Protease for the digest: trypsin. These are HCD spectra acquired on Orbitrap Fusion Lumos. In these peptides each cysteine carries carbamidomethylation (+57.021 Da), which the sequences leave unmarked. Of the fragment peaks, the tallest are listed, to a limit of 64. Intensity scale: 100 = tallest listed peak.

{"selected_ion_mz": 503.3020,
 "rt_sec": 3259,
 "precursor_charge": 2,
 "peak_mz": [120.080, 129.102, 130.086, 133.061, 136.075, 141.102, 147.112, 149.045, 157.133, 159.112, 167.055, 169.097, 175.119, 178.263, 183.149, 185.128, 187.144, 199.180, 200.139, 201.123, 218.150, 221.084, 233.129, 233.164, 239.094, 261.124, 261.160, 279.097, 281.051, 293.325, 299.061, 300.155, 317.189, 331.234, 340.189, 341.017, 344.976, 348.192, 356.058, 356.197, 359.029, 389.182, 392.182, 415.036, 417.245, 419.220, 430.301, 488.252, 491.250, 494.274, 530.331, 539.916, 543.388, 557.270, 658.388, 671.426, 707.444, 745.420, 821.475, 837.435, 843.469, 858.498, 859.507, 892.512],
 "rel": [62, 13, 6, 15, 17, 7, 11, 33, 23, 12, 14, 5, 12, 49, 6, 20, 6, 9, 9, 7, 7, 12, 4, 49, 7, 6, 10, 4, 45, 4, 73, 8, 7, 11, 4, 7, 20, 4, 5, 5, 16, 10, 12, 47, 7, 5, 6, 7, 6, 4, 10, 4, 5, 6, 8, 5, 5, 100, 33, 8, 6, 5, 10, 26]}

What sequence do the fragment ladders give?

The precursor has m/z 503.3020 and charge 2+, which gives a neutral mass of 1004.589 Da.

y-ion ladder, read starting at the C-terminus, from H2O plus a proton (19.018):
y1 147.112: +128.094 = K
y2 218.150: +71.038 = A
y3 331.234: +113.084 = L/I
y4 430.301: +99.067 = V
y5 543.388: +113.087 = L/I
y7 821.475: +278.087 = a gap (could be D + Y, or M + M(+15.99), in either order)
y8 892.512: +71.037 = A
Delta (MH+ - last y): 113.08 = L/I

b series (read from the N-terminus; start 1.007, a proton):
b2 185.128: +184.121 = a gap (could be A + L/I, in either order)
b3 300.155: +115.027 = D

From b 300.155, y 543.388 and the neutral mass: 163.06 = Y

So the match is LADYLVLAK, and its mass works out to 1004.591 Da. Note that the steps do not separate L from I.

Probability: 99%
Ion assignments: 129.102 = y1-H2O, 130.086 = y1-NH3, 136.075 = immonium Y, 147.112 = y1, 157.133 = a2, 185.128 = b2, 200.139 = y2-H2O, 201.123 = y2-NH3, 218.150 = y2, 300.155 = b3, 331.234 = y3, 430.301 = y4, 543.388 = y5, 821.475 = y7, 892.512 = y8
Further peaks fit a co-eluting peptide: FLSQLLER, 2+, precursor 503.29. Ions: 175.119 = y1, 261.160 = b2, 348.192 = b3, 417.245 = y3, 530.331 = y4, 658.388 = y5, 745.420 = y6, 858.498 = y7